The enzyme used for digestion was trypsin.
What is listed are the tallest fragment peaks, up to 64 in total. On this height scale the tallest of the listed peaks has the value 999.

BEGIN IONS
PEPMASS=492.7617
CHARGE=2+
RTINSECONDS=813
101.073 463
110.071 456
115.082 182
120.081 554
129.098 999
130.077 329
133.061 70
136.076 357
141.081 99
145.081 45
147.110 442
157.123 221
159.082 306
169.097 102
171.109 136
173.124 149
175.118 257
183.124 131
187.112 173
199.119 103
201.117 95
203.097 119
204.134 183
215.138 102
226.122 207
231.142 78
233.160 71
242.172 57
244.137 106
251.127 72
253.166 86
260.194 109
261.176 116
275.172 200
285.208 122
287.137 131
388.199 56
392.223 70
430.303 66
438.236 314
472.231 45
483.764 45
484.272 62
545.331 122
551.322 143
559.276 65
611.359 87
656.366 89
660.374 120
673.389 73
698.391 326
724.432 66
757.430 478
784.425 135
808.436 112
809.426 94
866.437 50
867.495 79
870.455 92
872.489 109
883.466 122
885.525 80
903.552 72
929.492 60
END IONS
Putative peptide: TGQFIYAGK, probability 0.99
Molecular formula: C46H69N11O13; Theoretical neutral mass: 983.5076 Da; Matched intensity: 24%; Peptide ends: one end was not made by the enzyme
Peak annotations: 204.134 (y2); 275.172 (y3); 438.236 (y4); 551.322 (y5); 698.391 (y6); 883.466 (y8); 287.137 (b3); 809.426 (y7-NH3); 866.437 (y8-NH3); 483.764 (p-H2O(2+)); 120.081 (imm(F)); 136.076 (imm(Y))